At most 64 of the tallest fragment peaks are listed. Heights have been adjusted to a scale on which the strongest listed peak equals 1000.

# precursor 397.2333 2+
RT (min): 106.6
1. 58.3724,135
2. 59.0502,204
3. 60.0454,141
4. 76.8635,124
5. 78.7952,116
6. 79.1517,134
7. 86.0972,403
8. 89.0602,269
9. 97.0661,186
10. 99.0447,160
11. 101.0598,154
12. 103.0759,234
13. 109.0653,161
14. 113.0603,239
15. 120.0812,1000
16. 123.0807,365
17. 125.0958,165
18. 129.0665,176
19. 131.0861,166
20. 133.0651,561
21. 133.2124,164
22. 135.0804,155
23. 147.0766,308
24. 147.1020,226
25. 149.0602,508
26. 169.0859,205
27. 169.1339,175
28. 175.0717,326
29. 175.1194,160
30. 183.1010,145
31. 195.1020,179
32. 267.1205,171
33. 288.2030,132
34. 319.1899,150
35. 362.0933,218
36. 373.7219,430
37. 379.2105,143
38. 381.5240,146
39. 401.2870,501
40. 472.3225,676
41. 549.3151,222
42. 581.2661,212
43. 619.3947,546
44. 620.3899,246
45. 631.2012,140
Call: SSFALLR (99%)
Modifications: none | Monoisotopic mass: 792.4494 Da | Backbone bonds with an ion: 5 of 6 | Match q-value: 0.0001 | From protein: 5'-3' exoribonuclease 1 (XRN1, P22147) | Position in protein: 1155-1161 | Protein's organism: Saccharomyces cerevisiae | Observed mass: 792.452 Da | Order not shown by the fragments: none
Assignments: 60.0454 = a(1) | 86.0972 = immonium L/I | 120.0812 = immonium F | 147.0766 = a(2) | 175.0717 = b(2) | 175.1194 = y(1) | 288.2030 = y(2) | 401.2870 = y(3) | 472.3225 = y(4) | 619.3947 = y(5)

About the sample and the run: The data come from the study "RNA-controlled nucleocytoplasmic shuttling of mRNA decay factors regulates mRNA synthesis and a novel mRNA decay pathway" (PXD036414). Sampled organism(s): Saccharomyces cerevisiae. The sample: treatment: anti-FLAG pull-down (bait Xrn1-FLAG); extract: SDS-PAGE in-gel tryptic digest. The digesting enzyme was trypsin. Mass spectrometer Q Exactive, fragmentation HCD.